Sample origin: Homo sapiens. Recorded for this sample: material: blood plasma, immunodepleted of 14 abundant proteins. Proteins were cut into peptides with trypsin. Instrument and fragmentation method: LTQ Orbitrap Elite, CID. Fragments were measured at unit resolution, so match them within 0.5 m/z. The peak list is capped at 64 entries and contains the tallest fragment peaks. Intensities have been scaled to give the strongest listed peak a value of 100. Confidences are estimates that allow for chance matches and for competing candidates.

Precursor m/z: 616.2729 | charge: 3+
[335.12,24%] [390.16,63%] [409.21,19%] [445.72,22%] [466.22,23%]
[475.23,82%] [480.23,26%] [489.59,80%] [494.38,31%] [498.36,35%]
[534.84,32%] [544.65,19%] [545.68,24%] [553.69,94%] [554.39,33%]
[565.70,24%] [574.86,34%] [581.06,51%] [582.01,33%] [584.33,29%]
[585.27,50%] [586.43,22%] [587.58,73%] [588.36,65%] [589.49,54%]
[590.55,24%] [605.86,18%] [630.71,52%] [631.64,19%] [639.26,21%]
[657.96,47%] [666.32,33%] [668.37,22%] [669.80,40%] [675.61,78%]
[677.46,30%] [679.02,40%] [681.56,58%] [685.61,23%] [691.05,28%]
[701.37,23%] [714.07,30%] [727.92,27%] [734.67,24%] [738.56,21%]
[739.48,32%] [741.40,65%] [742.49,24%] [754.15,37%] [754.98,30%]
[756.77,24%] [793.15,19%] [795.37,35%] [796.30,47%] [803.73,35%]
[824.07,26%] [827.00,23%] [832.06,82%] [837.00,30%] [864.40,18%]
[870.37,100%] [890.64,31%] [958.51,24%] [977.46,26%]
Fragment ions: 335.12 -> y2 +C[Carbamidomethyl]R | 498.36 -> y3 +Y | 741.40 -> y5 +EN | 870.37 -> y6 +E | 585.27 -> y9++ +EGL | 677.46 -> y11++ +PS | 796.30 -> y13++ +TH | 832.06 -> y14++ +A | 587.58 -> y15+++ +P | 494.38 -> b5 | 864.40 -> b9 | 977.46 -> b10 +L | 489.59 -> b10++ | 553.69 -> b11++ +E | 675.61 -> b13++ +EN | 756.77 -> b14++ +Y | 837.00 -> b15++ +C[Carbamidomethyl] | 480.23 -> y3-H2O or b10-H2O++ | 742.49 -> y5 13C
Candidates, best first:
  SPATHPSEGLEENYC[Carbamidomethyl]R (prob. 99%)
Modifications: carbamidomethylation on C15; Calculated monoisotopic mass: 1845.7952 Da; Mass error: +0.9 ppm; Intensity explained: 39%; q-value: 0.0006; From protein: Plasminogen (PLG, P00747); Protein positions: 138-153; Organism: Homo sapiens; Specificity: one end was not made by the enzyme